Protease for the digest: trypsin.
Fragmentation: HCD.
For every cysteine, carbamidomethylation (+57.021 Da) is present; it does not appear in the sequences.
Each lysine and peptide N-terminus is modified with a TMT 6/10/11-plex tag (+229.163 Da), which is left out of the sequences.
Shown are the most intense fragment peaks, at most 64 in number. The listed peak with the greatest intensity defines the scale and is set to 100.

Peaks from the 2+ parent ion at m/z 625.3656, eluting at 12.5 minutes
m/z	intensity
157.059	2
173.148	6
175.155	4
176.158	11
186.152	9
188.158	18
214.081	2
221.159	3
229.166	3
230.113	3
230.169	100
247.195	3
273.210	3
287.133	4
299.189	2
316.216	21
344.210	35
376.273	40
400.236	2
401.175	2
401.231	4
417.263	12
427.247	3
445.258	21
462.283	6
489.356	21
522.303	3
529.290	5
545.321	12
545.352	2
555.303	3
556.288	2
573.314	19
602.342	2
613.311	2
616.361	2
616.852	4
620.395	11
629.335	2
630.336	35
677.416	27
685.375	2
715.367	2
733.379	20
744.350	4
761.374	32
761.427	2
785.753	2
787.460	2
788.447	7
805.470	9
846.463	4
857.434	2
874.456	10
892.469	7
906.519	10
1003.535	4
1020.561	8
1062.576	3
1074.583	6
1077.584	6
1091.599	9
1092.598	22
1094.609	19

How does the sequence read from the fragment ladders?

The 2+ precursor ion, m/z 625.3656, has neutral mass 1248.717 Da.

y ladder (C-terminus first), start = water + proton (19.018):
y1 376.273: +357.255 = K(+229.16)
y2 489.356: +113.083 = L/I
y3 620.395: +131.039 = M
y4 677.416: +57.021 = G
y5 805.470: +128.054 = Q
y6 906.519: +101.049 = T
The gap from the last y ion to the whole peptide (MH+) is 343.20, which corresponds to N with the terminal +229.16

b-ion ladder, read starting at the N-terminus, from a single proton (1.007):
b1 344.210: +343.203 = N with the terminal +229.16
b2 445.258: +101.048 = T
b3 573.314: +128.056 = Q
b4 630.336: +57.022 = G
b5 761.374: +131.038 = M
b6 874.456: +113.082 = L/I
Last b ion to MH+ minus water: 357.26 = K(+229.16)

The peptide NTQGMLK is the match, with a theoretical mass of 1248.727 Da. These steps cannot tell L from I.

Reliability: 0.99
Peaks accounted for: 376.273: y1; 489.356: y2; 620.395: y3; 677.416: y4; 805.470: y5; 906.519: y6; 344.210: b1; 445.258: b2; 573.314: b3; 630.336: b4; 761.374: b5; 874.456: b6; 788.447: y5-NH3; 427.247: b2-H2O; 555.303: b3-H2O; 556.288: b3-NH3; 613.311: b4-NH3; 744.350: b5-NH3; 857.434: b6-NH3; 316.216: a1; 417.263: a2; 545.321: a3; 602.342: a4; 733.379: a5; 846.463: a6; 616.361: parent-H2O²⁺; 616.852: parent-NH3²⁺; 230.113: internal TQ; 287.133: internal TQG; 230.169: whole tag